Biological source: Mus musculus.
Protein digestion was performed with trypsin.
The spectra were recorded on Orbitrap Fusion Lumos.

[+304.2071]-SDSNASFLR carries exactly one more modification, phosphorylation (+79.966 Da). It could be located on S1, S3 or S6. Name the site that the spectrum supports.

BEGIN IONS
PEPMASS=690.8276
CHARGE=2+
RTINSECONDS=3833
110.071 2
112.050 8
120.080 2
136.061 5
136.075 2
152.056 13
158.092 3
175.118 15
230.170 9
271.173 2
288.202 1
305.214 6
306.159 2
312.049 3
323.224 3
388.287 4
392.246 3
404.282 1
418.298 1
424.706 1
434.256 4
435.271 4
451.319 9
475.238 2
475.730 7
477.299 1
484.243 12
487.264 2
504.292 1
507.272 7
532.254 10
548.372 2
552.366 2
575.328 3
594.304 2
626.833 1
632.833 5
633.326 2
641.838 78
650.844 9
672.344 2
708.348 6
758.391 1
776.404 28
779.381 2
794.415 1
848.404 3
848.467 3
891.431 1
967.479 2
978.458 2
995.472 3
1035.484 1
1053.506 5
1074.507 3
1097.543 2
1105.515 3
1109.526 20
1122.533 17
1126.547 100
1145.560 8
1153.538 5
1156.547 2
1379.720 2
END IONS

When tested against b3 at 594.304, b4 at 708.348 and b5 at 779.381, the placement at S6 holds and the placement at S3 does not. S6, not S1, is consistent with b1 at 392.246, b2 at 507.272 and b4 at 708.348. The site turns out to be S6: [+304.2071]-SDSNAS[+79.9663]FLR.

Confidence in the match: almost certain
Ion assignments:
120.080 → immonium F
158.092 → y1-NH3
175.118 → y1
271.173 → y2-NH3
288.202 → y2
305.214 → cleaved tag
392.246 → b1
435.271 → y3
504.292 → y4-H3PO4
507.272 → b2
575.328 → y5-H3PO4
594.304 → b3
641.838 → precursor-H3PO4++
708.348 → b4
776.404 → y7-H3PO4
779.381 → b5
848.404 → b6-H3PO4
891.431 → y8-H3PO4
995.472 → b7-H3PO4